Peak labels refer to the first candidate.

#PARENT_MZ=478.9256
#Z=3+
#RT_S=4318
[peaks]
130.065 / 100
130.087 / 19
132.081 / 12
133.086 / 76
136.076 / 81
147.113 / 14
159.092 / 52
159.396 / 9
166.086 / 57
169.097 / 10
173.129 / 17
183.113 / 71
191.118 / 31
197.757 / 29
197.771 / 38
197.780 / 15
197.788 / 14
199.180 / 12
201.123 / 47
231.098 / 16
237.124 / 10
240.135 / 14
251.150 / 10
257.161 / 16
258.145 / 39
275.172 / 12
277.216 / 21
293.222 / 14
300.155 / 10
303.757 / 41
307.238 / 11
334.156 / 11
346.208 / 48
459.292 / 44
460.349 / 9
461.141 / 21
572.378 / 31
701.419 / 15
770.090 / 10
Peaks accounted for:
ion	m/z
y1	147.113
y2	275.172
y3	346.208
y4	459.292
y5	572.378
y6	701.419
b3	300.155
y1-NH3	130.087
y2-H2O	257.161
y2-NH3	258.145
a2	201.123
imm(W)	159.092
Candidate: EVAFWTELLAQK
Conf.: 0.99
Other contenders: nothing close
Calculated mass: 1433.7555 Da
Precursor error: -0.3 ppm
Bond coverage: 7 of 11
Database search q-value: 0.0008
Species: Equus caballus

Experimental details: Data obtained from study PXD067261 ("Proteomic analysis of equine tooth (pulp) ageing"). Taxonomy: Equus caballus. Label-free proteomics of horse cheek tooth dental pulp to characterise protein changes with ageing and dental disease. Teeth came from mature adult, old healthy and diseased (apical infection) horses, with old healthy teeth as age-matched controls for disease. The sample: material: dental pulp of cheek tooth; extract: guanidine hydrochloride extract. Proteolysis was carried out with trypsin. Spectra from Q Exactive HF.